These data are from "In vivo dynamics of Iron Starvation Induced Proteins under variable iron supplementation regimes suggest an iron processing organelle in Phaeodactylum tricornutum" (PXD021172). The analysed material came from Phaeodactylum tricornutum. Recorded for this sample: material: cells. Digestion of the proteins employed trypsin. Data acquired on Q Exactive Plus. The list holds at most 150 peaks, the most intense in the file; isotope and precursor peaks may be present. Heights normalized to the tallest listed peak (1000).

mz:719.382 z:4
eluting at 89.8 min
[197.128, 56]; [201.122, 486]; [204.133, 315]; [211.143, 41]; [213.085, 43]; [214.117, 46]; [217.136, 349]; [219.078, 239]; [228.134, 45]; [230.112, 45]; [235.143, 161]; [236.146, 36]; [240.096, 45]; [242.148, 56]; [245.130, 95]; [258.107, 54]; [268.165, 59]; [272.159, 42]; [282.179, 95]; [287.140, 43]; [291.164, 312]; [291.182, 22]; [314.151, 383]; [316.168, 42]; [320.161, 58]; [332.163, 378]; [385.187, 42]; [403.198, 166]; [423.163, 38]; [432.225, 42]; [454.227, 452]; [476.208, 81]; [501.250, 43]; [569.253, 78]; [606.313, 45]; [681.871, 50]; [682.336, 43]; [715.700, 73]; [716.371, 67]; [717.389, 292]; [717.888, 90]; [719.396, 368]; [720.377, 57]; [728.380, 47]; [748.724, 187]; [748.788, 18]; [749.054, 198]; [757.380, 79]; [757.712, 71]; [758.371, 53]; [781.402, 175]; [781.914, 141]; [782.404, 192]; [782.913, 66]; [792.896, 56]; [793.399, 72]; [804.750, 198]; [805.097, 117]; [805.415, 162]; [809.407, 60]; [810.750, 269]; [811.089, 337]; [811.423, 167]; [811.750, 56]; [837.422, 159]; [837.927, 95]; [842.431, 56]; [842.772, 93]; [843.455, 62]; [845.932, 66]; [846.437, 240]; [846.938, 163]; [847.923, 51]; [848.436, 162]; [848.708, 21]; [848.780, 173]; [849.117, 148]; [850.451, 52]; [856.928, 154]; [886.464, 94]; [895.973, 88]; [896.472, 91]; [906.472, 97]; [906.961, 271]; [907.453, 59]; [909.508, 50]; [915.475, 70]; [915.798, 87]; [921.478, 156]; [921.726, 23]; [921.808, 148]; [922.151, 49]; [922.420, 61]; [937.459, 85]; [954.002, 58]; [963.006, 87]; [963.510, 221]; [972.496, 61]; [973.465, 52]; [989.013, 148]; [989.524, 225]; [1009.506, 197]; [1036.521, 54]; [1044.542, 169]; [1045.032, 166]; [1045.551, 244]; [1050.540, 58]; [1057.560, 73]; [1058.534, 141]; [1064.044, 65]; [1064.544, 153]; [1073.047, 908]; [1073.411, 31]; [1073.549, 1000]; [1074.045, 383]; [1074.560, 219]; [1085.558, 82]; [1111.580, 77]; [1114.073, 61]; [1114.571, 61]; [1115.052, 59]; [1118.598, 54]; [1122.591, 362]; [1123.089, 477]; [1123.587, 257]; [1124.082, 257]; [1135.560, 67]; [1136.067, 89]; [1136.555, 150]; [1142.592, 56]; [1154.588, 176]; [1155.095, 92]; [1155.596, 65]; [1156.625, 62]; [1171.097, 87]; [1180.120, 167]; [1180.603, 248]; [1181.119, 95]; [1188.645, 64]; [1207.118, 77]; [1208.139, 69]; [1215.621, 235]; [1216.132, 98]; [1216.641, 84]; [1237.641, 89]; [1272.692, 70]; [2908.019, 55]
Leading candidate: ISM[Oxidation]LAVVGYLVQEAGVRLPGTIDYSGK with a sodium ion in place of a proton (+21.982 Da) (unlocalised)
Confidence: good
Precursor neutral mass: 2873.499 Da
Peak assignments:
201.12	b2
204.13	y2
228.13	int AGV
268.17	int LPG
272.16	int GTI
291.16	y3
320.16	a3
332.16	int M[Oxidation]LA
454.23	y4
569.25	y5
681.87	y13²⁺
682.34	y6
715.70	y20³⁺
717.39	y14²⁺
717.89	y14²⁺ isotope
748.72	y21³⁺
749.05	y21³⁺ isotope
792.90	y15²⁺
793.40	y15²⁺ isotope
805.42	y23³⁺
847.92	y16-H2O²⁺
856.93	y16²⁺
906.47	y17²⁺
937.46	y9
954.00	y18-H2O²⁺
963.01	y18²⁺
1044.54	y19²⁺
1050.54	y10
1064.04	y20-H2O²⁺
1064.54	y20-NH3²⁺
1073.05	y20²⁺
1073.55	y20²⁺ isotope
1074.05	y20²⁺ 2nd isotope
1114.07	y21-NH3²⁺
1114.57	y21-NH3²⁺ isotope
1122.59	y21²⁺
1123.09	y21²⁺ isotope
1123.59	y21²⁺ 2nd isotope
1124.08	y21²⁺ 3rd isotope
1188.65	y11-H2O
1272.69	b12-H2O